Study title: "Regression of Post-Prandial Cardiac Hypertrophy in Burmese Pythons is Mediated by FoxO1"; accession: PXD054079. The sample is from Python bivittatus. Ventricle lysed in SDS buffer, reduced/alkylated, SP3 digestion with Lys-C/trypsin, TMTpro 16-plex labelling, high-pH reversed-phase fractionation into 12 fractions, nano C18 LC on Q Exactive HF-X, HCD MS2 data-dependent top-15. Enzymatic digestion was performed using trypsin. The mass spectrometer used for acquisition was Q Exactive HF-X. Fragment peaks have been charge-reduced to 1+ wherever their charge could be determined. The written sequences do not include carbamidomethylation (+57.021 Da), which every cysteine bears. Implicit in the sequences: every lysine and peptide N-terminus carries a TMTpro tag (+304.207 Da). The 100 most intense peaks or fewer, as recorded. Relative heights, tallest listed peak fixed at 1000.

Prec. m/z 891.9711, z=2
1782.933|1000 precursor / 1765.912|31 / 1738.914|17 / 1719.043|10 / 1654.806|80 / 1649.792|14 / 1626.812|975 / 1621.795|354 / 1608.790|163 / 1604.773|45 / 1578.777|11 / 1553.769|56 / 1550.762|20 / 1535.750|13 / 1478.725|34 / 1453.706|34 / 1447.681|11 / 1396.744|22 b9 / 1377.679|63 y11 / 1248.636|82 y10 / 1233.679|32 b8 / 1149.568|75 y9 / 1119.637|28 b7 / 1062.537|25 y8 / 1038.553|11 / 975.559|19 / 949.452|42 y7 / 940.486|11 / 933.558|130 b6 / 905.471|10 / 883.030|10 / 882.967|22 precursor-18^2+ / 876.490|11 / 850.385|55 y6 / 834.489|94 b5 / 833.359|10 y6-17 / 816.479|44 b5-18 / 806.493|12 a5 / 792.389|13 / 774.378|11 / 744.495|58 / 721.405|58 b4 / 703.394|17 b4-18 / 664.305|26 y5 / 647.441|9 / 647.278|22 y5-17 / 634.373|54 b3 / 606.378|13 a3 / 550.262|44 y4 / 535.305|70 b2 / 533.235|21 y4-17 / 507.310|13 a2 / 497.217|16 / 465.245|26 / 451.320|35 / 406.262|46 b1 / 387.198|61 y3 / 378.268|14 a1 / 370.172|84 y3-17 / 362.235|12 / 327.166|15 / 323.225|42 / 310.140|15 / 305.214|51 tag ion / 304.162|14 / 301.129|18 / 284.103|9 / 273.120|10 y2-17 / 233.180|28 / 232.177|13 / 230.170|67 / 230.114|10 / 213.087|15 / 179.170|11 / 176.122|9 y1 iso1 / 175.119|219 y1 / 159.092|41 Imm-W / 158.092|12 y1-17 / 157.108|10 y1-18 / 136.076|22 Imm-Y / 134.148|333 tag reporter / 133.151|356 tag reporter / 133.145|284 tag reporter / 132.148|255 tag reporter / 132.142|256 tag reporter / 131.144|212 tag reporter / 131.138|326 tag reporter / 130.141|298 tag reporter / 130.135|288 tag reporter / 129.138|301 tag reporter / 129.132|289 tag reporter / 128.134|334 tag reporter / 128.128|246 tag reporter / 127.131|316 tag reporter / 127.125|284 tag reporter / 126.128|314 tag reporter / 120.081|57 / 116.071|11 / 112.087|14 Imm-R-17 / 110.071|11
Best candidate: TEVSLVWNYPDR
Estimated probability: 99%
PTMs: only the fixed ones; Monoisotopic mass: 1781.9273 Da; Error: +0.2 ppm; Backbone bonds with an ion: 10 of 11; Source protein: Titin (TTN, A0A9F5I8Y1); Species: Python bivittatus; Residues the ladder does not order: P10-D11